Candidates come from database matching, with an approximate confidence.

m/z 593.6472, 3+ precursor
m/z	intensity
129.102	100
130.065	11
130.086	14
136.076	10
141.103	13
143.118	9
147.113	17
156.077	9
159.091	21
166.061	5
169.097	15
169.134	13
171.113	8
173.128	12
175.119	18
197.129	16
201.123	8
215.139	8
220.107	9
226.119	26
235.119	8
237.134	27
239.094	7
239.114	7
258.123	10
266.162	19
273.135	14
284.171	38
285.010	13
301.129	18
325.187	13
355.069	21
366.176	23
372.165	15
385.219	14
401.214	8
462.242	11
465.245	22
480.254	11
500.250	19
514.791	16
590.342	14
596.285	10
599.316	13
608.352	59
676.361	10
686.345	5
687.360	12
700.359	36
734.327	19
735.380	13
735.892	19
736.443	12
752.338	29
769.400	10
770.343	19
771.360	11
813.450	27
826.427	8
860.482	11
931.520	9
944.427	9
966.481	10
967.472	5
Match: KNWAWEEVKPQVHK
Reliability: probable
Next best: nothing close
Modifications: none
Calculated mass: 1777.9264 Da
Mass error: -3.7 ppm
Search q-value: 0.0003
Observed mass: 1777.920 Da
Stretches of unproven order: K1-W5, P10-V12
Fragment annotation: 147.113 (y1), 284.171 (y2), 608.352 (y5), 736.443 (y6), 686.345 (b5), 944.427 (b7), 129.102 (y1-H2O), 130.086 (y1-NH3), 266.162 (y2-H2O), 226.119 (b2-NH3), 159.091 (imm(W))

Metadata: The protease used was trypsin. The instrument used was Q Exactive.